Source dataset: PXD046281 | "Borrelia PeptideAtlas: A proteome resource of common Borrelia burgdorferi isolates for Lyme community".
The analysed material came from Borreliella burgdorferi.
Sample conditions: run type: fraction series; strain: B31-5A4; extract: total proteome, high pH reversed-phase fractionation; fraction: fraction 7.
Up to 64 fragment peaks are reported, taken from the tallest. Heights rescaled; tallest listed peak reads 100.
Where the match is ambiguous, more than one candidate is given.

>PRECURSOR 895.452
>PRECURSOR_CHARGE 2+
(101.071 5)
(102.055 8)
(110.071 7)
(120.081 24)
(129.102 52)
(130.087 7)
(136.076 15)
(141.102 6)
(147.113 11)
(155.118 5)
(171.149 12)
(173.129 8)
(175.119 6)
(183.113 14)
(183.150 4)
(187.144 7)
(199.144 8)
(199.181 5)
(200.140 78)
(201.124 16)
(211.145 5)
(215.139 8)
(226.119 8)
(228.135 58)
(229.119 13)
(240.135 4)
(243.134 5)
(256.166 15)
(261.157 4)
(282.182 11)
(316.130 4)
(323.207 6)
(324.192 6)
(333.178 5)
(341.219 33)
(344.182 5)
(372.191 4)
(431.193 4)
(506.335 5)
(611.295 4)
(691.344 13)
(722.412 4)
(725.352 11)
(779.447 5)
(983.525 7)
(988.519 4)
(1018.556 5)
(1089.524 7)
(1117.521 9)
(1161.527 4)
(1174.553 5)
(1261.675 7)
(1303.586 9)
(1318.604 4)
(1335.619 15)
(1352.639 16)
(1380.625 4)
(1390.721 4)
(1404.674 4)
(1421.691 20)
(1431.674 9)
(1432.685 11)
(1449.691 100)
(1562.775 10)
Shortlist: no peptide assigned
Neutral mass: 1788.889 Da